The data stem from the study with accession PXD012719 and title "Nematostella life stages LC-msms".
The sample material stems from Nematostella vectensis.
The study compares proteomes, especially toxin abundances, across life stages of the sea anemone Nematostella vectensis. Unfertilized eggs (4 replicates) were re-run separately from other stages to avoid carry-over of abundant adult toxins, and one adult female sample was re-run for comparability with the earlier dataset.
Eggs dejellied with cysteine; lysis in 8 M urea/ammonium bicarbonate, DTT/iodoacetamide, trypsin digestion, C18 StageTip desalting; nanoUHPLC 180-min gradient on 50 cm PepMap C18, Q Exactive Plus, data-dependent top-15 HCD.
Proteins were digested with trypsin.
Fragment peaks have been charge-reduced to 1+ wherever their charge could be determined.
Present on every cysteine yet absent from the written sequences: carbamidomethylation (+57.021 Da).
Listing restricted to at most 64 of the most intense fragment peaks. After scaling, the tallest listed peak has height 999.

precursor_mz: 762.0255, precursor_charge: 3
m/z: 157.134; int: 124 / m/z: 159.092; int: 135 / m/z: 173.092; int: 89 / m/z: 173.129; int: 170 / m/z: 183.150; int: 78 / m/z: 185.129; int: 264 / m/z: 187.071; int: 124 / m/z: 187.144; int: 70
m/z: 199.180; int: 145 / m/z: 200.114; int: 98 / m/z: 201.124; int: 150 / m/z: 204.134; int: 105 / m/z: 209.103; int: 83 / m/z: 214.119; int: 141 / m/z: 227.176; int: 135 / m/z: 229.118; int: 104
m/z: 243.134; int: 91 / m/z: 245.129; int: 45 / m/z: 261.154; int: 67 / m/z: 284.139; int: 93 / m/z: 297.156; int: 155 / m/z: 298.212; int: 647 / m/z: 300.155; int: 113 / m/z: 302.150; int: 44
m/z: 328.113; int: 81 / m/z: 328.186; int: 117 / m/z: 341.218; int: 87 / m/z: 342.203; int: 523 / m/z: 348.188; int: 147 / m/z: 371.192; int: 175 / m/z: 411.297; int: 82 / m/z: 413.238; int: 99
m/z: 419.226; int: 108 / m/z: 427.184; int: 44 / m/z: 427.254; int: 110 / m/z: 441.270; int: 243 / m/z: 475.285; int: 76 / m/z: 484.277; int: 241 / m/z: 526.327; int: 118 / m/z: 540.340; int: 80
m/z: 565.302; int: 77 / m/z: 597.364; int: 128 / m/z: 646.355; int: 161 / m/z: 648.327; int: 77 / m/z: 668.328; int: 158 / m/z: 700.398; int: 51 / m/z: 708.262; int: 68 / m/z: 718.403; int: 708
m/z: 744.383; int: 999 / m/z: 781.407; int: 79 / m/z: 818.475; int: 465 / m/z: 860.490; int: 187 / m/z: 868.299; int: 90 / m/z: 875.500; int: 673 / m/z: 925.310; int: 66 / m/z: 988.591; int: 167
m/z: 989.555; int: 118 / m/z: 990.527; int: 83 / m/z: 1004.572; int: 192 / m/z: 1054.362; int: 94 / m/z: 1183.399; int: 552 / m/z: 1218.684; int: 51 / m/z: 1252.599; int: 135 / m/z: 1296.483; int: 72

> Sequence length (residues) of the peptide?
Peptide length = 21 residues.

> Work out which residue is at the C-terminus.
Residue: lysine (K).

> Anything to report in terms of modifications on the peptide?
No reportable modification.

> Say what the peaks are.
204.134,y2 +GK
475.285,y5 +SAI
818.475,y8 +PFV
875.500,y9 +G
988.591,y10 +L
708.262,b6
868.299,b7 +C
925.310,b8 +G
1054.362,b9 +E
1183.399,b10 +E
1296.483,b11 +I
302.150,int. GPF
413.238,int. EILG

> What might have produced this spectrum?
TPYCDACGEEILGPFVSAIGK
Confidence: 0.99

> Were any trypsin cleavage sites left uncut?
Count: 0.